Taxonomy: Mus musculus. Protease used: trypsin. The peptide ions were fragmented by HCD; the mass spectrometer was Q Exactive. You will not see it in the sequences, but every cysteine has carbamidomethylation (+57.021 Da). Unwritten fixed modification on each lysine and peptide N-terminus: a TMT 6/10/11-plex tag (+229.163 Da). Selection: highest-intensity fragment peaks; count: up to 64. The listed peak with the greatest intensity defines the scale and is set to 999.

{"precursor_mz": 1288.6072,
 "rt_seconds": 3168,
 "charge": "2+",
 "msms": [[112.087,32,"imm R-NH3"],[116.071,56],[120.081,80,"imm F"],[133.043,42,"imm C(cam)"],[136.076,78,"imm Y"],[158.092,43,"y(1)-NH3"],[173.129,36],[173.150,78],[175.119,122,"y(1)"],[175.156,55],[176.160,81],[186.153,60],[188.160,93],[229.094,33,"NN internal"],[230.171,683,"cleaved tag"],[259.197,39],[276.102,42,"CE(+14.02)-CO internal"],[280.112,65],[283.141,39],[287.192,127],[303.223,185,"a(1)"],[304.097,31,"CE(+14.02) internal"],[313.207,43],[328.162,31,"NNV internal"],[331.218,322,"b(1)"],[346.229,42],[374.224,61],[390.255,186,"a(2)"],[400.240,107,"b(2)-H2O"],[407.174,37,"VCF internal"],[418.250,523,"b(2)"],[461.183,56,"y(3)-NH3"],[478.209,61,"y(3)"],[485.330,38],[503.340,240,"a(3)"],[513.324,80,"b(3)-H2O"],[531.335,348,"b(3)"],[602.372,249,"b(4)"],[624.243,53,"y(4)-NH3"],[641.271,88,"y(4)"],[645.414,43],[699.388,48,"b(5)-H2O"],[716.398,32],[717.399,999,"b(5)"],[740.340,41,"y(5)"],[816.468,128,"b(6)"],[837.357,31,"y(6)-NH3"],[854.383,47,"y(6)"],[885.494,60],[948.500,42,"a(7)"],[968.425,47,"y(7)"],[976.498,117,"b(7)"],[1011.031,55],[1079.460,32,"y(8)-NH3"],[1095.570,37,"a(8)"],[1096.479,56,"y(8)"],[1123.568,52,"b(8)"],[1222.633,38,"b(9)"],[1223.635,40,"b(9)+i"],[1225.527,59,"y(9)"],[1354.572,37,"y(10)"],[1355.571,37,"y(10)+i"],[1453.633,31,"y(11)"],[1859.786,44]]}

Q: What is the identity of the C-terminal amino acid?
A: That is arginine (R).

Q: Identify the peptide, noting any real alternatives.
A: TSLADVCFVEEQNNVYCE(+14.02)R, 90%